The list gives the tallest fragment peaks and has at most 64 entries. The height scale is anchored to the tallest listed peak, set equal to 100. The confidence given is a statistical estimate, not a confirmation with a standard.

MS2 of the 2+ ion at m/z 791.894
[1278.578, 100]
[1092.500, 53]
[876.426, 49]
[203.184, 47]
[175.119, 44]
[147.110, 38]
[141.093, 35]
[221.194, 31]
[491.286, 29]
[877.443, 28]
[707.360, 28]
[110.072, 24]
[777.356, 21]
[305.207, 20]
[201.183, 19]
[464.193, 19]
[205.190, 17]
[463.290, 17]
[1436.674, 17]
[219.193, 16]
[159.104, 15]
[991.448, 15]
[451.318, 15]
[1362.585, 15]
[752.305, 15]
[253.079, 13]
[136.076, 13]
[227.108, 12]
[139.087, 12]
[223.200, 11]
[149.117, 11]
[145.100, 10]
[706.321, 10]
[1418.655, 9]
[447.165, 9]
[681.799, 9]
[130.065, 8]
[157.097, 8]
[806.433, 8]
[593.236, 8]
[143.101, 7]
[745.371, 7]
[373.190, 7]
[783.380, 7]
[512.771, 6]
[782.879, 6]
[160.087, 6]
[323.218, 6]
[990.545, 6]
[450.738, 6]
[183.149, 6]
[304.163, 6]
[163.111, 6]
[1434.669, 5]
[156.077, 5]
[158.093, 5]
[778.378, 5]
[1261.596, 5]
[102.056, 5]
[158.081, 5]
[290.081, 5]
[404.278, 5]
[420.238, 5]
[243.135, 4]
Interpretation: (itraq8)-WTDVALEC(cam)ER (0.99)
Modifications: an iTRAQ 8-plex tag on the N-terminus and carbamidomethylation on C8 | Share of listed intensity explained: 34% | Measured neutral mass: 1581.773 Da
Labelled peaks: 175.119 y1, 304.163 y2, 464.193 y3, 593.236 y4, 706.321 y5, 777.356 y6, 876.426 y7, 991.448 y8, 1092.500 y9, 491.286 b1, 707.360 b3, 806.433 b4, 990.545 b6, 158.093 y1-NH3, 447.165 y3-NH3, 463.290 a1, 782.879 prec-H2O 2+, 783.380 prec-NH3 2+, 102.056 immonium E

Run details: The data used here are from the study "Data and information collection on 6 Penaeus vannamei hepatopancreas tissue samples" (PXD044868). Sample: Penaeus vannamei. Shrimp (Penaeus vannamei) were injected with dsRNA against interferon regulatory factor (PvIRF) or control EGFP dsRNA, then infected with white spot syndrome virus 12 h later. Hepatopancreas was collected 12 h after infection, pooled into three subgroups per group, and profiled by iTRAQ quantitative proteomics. Sample conditions: material: hepatopancreas; treatment: white spot syndrome virus infection; time: 12 h post infection. Digestion enzyme: trypsin. The spectra were recorded on Q Exactive HF.